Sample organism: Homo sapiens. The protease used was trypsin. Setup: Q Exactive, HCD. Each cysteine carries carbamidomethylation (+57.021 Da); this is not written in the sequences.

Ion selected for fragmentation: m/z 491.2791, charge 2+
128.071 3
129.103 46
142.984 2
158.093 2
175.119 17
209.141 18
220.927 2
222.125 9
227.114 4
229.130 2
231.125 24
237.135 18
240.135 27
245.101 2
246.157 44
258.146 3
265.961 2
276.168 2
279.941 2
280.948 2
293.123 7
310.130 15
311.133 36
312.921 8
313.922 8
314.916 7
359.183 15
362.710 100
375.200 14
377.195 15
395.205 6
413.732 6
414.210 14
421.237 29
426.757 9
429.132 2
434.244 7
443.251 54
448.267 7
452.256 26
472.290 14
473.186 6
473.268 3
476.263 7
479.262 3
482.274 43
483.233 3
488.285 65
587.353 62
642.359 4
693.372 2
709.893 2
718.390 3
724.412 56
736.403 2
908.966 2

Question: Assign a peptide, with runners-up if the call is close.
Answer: EKHVLEAR - 99%

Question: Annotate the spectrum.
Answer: y1-NH3 (158.093), y1 (175.119), int(HV-CO) (209.141), y2-NH3 (229.130), int(HV) (237.135), b2-H2O (240.135), y2 (246.157), b2 (258.146), y6++ (362.710), y3 (375.200), b3-H2O (377.195), b3 (395.205), y7++ (426.757), b4-H2O (476.263), int(HVLE) (479.262), precursor-H2O++ (482.274), y4 (488.285), y5 (587.353), b6-H2O (718.390), y6 (724.412), b6 (736.403)

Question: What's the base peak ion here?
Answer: The m/z 362.710 peak is y6++, meaning the last 6 residues (HVLEAR), charge 2+.

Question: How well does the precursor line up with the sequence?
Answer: Compared with the calculated m/z (491.2774), the error amounts to +3.4 ppm.

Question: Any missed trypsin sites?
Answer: Number missed: 1, directly after K2.

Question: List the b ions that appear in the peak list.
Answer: b2, b3 and b6.